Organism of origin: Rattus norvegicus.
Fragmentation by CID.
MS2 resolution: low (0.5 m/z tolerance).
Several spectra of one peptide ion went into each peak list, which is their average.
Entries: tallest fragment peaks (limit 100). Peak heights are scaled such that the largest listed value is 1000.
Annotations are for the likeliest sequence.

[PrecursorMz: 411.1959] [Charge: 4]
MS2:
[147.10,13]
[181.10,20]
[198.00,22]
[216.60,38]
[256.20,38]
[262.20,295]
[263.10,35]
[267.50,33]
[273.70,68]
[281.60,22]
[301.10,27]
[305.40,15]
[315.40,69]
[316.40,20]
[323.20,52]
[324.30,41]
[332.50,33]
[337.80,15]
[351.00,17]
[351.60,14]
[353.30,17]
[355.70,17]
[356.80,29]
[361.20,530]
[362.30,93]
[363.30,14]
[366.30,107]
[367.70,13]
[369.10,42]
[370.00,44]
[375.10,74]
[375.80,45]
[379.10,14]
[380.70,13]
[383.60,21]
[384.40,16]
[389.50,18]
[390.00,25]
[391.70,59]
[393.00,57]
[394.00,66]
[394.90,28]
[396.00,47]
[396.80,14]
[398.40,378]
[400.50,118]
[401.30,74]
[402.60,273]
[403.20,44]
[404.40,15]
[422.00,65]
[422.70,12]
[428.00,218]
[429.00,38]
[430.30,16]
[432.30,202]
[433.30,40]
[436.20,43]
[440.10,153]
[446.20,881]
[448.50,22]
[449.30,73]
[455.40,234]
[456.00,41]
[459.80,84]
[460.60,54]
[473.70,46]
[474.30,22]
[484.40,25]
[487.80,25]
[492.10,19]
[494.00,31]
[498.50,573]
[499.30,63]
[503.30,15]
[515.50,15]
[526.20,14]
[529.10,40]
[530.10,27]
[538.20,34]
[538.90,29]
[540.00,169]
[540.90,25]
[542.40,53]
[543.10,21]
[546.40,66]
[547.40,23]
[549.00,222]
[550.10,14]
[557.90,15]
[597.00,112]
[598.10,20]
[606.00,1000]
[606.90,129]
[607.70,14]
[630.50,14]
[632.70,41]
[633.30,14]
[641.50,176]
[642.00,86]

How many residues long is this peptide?
It has 15 residues.

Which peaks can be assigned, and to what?
y2 (262.20), b2 (301.10), y3 (361.20), y3 isotope (362.30), b10 3+ (366.30), y8 2+ (402.60), b12 3+ (428.00), y4 (432.30), y4 isotope (433.30), b9 2+ (498.50), b10-H2O 2+ (540.00), y5 (546.40), y5 isotope (547.40), b10 2+ (549.00), b11-H2O 2+ (597.00), b11 2+ (606.00), b12 2+ (641.50)

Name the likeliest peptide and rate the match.
YHQSGHEGVTNAVDK
Probability: 99%